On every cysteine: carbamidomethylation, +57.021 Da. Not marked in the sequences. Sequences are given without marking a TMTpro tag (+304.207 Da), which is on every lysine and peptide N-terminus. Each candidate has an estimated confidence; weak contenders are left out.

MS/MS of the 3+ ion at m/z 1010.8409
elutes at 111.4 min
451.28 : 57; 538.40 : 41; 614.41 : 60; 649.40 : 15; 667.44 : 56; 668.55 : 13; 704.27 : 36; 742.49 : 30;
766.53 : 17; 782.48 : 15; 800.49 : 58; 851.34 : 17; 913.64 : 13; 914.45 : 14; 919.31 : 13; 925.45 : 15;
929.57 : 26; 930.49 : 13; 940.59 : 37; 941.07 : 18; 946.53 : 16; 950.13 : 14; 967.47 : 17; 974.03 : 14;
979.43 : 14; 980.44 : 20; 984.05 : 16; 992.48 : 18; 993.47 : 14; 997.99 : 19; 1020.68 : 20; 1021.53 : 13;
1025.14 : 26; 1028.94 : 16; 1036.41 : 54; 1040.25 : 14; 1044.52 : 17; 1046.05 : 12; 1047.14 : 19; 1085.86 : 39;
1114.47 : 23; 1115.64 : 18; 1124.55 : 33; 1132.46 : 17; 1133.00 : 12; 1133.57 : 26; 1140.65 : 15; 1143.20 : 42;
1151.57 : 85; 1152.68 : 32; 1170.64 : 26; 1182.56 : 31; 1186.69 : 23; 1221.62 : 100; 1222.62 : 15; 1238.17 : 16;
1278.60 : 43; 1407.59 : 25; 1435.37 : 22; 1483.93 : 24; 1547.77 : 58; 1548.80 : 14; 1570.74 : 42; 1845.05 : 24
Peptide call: EVENDEMPADLPSLAADYVESK [99%]
Formula: C119[13C]14H210N26[15N]4O47S; Precursor error: -0.9 ppm; Observed mass: 3029.501 Da; Termini: one end was not made by the enzyme; Residues whose order the peaks leave open: E1-M7, P8-L11, P12-L14
Marked peaks: y1 +K (451.28), y2 +S (538.40), y3 +E (667.44), y4 +V (766.53), y5 +Y (929.57), y6 +D (1044.52), y7 +A (1115.64), y8 +A (1186.69), y11 +PSL (1483.93), y11^2 (742.49), y15^2 (940.59), b7 (1151.57), b11 (1547.77), b14 +PSL (1845.05), b18^2 (1133.00), b19^2 +V (1182.56), y3-H2O (649.40), b20-H2O^2 (1238.17), a6 (992.48), y3+i (668.55), y5+i (930.49), b7+i (1152.68), b11+i (1548.80)

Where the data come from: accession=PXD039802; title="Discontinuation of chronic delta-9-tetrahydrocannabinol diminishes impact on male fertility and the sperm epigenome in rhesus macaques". The sample analysed here came from Macaca mulatta. Seminal fluid proteins digested on S-Trap micro with trypsin, labelled with TMTpro 18-plex in two plexes with pooled references; 2D reversed-phase fractionation (20 fractions), 140-min LC, Orbitrap Fusion SPS-MS3. The sample was digested using trypsin. The measurements were made on Orbitrap Fusion. Expect fragment mass errors of up to 0.5 m/z.